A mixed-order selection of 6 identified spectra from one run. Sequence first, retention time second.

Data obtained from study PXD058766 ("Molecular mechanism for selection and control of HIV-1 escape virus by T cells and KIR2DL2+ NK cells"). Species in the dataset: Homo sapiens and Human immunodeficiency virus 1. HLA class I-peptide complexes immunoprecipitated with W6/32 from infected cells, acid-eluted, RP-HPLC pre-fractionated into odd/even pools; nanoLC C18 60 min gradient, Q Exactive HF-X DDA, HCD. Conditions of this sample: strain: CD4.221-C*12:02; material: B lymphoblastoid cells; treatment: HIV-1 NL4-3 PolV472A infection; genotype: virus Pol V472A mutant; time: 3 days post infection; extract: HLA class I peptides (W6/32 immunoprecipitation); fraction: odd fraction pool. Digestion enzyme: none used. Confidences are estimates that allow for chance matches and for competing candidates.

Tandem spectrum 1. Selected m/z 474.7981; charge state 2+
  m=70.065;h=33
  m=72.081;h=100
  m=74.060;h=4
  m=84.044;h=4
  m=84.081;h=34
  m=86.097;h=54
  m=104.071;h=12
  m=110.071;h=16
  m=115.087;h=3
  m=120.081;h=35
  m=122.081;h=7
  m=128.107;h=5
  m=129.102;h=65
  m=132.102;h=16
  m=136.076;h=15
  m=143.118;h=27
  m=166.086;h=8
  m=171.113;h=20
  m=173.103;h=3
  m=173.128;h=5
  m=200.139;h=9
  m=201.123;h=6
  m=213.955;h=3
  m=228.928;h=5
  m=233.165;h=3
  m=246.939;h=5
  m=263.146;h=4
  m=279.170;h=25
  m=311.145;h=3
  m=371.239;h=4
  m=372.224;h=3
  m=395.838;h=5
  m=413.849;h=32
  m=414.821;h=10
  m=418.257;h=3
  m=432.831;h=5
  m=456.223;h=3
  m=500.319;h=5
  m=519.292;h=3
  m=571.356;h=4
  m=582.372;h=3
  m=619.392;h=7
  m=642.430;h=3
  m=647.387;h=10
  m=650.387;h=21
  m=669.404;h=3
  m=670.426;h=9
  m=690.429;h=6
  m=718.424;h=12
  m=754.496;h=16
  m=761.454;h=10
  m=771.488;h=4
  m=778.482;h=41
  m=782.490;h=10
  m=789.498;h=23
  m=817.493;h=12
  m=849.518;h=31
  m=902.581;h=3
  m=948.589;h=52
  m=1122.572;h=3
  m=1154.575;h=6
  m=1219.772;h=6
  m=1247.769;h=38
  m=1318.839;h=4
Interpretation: VAKGKSVFL
Confidence in the match: 99%
Lower-ranked matches: nothing close
Peak annotations: [(132.102, "y1"), (279.170, "y2"), (650.387, "y6"), (778.482, "y7"), (849.518, "y8"), (171.113, "b2"), (571.356, "b6"), (670.426, "b7"), (817.493, "b8"), (761.454, "y7-NH3"), (143.118, "a2"), (642.430, "a7"), (789.498, "a8"), (948.589, "parent"), (200.139, "internal-AK"), (372.224, "internal-GKSV"), (72.081, "V immonium"), (84.081, "K-NH3 immonium"), (86.097, "L/I immonium"), (120.081, "F immonium")]
Eluted at 34.6 min

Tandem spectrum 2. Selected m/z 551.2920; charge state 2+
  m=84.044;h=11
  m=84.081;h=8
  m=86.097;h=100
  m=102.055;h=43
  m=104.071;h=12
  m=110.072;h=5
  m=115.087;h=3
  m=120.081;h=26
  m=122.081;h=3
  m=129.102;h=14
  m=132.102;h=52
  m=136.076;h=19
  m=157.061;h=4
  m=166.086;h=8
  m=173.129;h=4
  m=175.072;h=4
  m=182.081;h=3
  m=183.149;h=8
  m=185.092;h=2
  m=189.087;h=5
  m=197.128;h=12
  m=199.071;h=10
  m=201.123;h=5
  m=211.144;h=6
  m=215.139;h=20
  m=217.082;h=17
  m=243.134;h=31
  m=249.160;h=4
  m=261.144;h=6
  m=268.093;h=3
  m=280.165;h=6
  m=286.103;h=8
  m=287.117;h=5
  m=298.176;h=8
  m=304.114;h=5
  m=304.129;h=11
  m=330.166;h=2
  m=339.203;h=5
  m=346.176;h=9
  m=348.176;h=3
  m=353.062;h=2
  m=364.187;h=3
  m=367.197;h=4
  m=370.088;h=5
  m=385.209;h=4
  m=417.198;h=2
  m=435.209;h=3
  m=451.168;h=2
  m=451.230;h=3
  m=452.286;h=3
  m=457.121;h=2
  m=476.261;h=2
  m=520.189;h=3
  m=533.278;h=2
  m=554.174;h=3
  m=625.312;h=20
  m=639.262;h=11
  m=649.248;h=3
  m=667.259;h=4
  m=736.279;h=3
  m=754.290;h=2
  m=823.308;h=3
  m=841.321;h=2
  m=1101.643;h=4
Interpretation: ISYIPQIHM
Confidence in the match: 85%
Lower-ranked matches: none of these (15%)
Peak annotations: [(287.117, "y2"), (625.312, "y5"), (451.230, "y7++"), (201.123, "b2"), (364.187, "b3"), (346.176, "b3-H2O"), (173.129, "a2"), (339.203, "internal-IPQ"), (452.286, "internal-IPQI"), (476.261, "internal-PQIH"), (84.044, "Q-NH3 immonium"), (86.097, "L/I immonium"), (110.072, "H immonium"), (136.076, "Y immonium")]
Eluted at 64.0 min

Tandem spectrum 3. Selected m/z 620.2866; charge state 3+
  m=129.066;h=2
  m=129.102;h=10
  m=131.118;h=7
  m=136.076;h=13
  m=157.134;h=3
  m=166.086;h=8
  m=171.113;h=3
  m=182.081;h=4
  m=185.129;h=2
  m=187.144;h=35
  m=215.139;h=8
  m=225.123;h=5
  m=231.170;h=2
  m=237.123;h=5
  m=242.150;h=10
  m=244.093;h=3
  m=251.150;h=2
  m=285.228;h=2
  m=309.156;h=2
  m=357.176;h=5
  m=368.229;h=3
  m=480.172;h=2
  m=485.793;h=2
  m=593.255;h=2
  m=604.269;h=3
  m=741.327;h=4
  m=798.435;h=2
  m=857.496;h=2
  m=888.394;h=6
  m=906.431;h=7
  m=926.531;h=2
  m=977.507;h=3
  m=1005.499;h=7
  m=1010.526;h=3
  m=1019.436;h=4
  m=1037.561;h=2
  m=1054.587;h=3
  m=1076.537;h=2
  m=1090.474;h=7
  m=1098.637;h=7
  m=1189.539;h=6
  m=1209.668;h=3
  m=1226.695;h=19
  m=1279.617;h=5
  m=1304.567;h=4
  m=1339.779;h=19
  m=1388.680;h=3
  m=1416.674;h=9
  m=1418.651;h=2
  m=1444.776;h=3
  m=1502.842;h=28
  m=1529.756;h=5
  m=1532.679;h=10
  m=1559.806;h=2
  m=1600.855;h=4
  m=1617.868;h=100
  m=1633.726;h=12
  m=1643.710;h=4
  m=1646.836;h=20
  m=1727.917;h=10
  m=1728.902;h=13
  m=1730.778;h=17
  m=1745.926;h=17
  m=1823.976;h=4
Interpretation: AGPTDLDVAMFHRDAGAD
Confidence in the match: 99%
Lower-ranked matches: nothing close
Peak annotations: [(604.269, "y6"), (741.327, "y7"), (888.394, "y8"), (1019.436, "y9"), (1090.474, "y10"), (1189.539, "y11"), (1304.567, "y12"), (1532.679, "y14"), (1633.726, "y15"), (1730.778, "y16"), (129.066, "b2"), (244.093, "y3-H2O"), (309.156, "b4-H2O")]
Further peaks fit a co-eluting peptide: TLSDYNIQKESTLHLV, 3+, precursor 620.99. Ions: b2 215.139, y2 231.170, y3 368.229, y7 798.435, y8 926.531, y9 1054.587, b11 1279.617, y12 1444.776, y13 1559.806, y14 1646.836
Eluted at 56.8 min

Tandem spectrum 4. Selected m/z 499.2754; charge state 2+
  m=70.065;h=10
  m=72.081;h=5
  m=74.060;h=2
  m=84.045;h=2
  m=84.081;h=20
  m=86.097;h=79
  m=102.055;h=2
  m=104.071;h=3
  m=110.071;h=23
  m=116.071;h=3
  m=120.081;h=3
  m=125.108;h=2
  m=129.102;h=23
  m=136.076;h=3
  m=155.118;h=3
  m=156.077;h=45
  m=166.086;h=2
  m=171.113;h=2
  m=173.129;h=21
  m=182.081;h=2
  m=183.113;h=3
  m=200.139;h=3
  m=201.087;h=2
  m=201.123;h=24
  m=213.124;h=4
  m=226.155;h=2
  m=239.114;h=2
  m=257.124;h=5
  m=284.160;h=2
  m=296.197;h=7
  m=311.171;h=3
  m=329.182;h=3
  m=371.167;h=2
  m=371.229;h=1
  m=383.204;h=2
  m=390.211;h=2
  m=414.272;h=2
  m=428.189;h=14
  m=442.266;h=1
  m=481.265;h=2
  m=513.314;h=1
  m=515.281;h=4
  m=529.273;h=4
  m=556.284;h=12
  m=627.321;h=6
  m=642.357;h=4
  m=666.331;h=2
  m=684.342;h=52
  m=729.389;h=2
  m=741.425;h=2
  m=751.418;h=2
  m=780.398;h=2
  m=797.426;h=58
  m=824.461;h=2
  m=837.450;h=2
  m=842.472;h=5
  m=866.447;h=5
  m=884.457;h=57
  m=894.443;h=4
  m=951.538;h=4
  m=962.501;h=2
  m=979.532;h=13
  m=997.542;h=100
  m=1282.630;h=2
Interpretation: LSLGAKGNTH
Confidence in the match: 99%
Lower-ranked matches: nothing close
Peak annotations: [(156.077, "y1"), (257.124, "y2"), (371.167, "y3"), (428.189, "y4"), (556.284, "y5"), (627.321, "y6"), (684.342, "y7"), (797.426, "y8"), (884.457, "y9"), (201.123, "b2"), (371.229, "b4"), (442.266, "b5"), (741.425, "b8"), (842.472, "b9"), (239.114, "y2-H2O"), (666.331, "y7-H2O"), (780.398, "y8-NH3"), (390.211, "y8-H2O++"), (866.447, "y9-H2O"), (183.113, "b2-H2O"), (296.197, "b3-H2O"), (824.461, "b9-H2O"), (173.129, "a2"), (414.272, "a5"), (997.542, "parent"), (171.113, "internal-LG"), (200.139, "internal-AK"), (329.182, "internal-SLGA"), (74.060, "T immonium"), (84.081, "K-NH3 immonium"), (86.097, "L/I immonium"), (110.071, "H immonium")]
Eluted at 28.6 min

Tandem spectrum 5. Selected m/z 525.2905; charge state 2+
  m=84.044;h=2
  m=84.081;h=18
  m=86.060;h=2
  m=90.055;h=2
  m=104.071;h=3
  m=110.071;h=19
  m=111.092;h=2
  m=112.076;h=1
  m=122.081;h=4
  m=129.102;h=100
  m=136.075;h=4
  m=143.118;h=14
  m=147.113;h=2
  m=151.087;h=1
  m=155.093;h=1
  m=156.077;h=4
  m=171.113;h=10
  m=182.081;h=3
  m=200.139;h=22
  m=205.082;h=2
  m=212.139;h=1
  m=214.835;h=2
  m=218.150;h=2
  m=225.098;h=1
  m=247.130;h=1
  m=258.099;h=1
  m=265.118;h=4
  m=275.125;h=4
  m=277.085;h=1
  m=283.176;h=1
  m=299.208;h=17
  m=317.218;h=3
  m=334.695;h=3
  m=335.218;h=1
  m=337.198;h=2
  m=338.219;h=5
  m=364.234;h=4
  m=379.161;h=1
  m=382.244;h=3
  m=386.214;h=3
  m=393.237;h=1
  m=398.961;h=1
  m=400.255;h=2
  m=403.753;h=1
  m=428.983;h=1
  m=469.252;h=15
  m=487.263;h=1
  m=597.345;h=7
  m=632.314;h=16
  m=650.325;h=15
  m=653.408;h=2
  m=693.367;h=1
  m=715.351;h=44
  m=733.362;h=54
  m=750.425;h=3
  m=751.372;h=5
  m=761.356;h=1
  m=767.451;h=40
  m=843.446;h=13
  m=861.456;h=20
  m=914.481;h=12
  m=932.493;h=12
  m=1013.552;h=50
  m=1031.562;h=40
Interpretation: VAKTPRNTY
Confidence in the match: 99%
Lower-ranked matches: nothing close
Peak annotations: [(182.081, "y1"), (650.325, "y5"), (751.372, "y6"), (171.113, "b2"), (299.208, "b3"), (400.255, "b4"), (653.408, "b6"), (767.451, "b7"), (265.118, "y2-H2O"), (379.161, "y3-H2O"), (632.314, "y5-H2O"), (733.362, "y6-H2O"), (861.456, "y7-H2O"), (932.493, "y8-H2O"), (382.244, "b4-H2O"), (750.425, "b7-NH3"), (143.118, "a2"), (469.252, "internal-TPRN"), (84.081, "K-NH3 immonium"), (136.075, "Y immonium")]
Eluted at 20.3 min

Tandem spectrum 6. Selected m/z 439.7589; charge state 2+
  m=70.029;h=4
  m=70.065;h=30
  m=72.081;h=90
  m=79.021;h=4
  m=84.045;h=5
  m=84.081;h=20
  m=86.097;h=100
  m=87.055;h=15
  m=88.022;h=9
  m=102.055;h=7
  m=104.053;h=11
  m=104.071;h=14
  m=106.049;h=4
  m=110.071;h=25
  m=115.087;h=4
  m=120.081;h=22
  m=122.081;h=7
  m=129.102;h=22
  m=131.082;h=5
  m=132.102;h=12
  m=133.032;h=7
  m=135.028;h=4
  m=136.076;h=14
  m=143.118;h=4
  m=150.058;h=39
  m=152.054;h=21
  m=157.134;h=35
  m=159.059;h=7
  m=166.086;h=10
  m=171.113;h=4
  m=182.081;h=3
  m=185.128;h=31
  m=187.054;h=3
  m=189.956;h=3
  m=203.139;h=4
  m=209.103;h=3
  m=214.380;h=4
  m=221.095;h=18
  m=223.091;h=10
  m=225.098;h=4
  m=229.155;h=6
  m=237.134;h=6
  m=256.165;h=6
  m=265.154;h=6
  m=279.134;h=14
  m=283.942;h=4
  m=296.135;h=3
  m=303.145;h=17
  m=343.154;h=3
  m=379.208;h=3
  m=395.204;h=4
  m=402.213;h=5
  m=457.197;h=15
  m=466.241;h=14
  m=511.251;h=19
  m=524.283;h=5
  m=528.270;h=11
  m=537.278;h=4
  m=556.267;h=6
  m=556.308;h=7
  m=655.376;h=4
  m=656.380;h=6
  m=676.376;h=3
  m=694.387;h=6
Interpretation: LAAVAHSPL
Confidence in the match: 98%
Lower-ranked matches: nothing close
Peak annotations: [(132.102, "y1"), (229.155, "y2"), (524.283, "y5"), (694.387, "y7"), (185.128, "b2"), (256.165, "b3"), (676.376, "y7-H2O"), (157.134, "a2"), (143.118, "internal-AV-CO"), (171.113, "internal-AV"), (209.103, "internal-AH"), (225.098, "internal-HS"), (296.135, "internal-AHS"), (379.208, "internal-AVAH"), (395.204, "internal-VAHS"), (70.065, "P immonium"), (72.081, "V immonium"), (86.097, "L/I immonium"), (110.071, "H immonium")]
Eluted at 42.9 min